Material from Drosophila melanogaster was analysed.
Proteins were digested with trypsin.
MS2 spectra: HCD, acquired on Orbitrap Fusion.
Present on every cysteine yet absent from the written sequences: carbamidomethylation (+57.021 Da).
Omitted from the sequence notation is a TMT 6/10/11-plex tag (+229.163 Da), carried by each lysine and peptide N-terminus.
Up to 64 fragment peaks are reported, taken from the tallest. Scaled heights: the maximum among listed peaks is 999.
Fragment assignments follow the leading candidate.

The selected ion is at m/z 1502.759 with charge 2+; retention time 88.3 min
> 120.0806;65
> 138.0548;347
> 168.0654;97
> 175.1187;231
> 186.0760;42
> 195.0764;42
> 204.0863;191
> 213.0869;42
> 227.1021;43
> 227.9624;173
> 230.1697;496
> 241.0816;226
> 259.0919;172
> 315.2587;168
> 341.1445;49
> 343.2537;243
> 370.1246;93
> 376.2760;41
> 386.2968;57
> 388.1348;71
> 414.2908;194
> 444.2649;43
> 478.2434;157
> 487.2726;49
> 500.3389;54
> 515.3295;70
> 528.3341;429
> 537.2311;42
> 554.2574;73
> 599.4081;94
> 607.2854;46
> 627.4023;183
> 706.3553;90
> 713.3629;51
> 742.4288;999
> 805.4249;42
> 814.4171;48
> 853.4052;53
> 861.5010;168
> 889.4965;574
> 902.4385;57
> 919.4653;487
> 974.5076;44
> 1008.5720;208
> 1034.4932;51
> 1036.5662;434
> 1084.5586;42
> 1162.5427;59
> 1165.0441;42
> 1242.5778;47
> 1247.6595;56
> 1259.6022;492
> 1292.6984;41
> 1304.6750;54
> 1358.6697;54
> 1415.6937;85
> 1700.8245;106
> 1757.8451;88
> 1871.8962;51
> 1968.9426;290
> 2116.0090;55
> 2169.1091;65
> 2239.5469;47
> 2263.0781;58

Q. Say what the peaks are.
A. 175.1187 (y1 +R); 478.2434 (y4 +ATM); 607.2854 (y5 +E); 706.3553 (y6 +V); 805.4249 (y7 +V); 919.4653 (y8 +N); 1034.4932 (y9 +D); 1162.5427 (y11 +GA); 1259.6022 (y12 +P); 1358.6697 (y13 +V); 1415.6937 (y14 +G); 1700.8245 (y17 +PST); 1757.8451 (y18 +G); 1871.8962 (y19 +N); 1968.9426 (y20 +P); 2116.0090 (y21 +F); 2263.0781 (y22 +F); 343.2537 (b1 +L); 414.2908 (b2 +A); 528.3341 (b3 +N); 627.4023 (b4 +V); 742.4288 (b5 +D); 889.4965 (b6 +F); 1036.5662 (b7 +F); 1247.6595 (b9 +PN); 1304.6750 (b10 +G); 902.4385 (y8-NH3); 1242.5778 (y12-NH3); 315.2587 (a1); 386.2968 (a2); 500.3389 (a3); 599.4081 (a4); 861.5010 (a6); 1008.5720 (a7); 341.1445 (internal-PGAD); 554.2574 (internal-PNGPST); 120.0806 (imm F); 230.1697 (tag ion)

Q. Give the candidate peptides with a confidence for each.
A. LANVDFFPNGPSTGVPGADNVVEATMR
Posterior probability: 99%

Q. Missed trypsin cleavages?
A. The peptide contains none.

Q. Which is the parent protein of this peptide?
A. Vitellogenin-2 (Yp2, P02844), residues 323 to 349; number of other genes with the same peptide: 1.

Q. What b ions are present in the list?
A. b1, b2, b3, b4, b5, b6, b7, b9 and b10.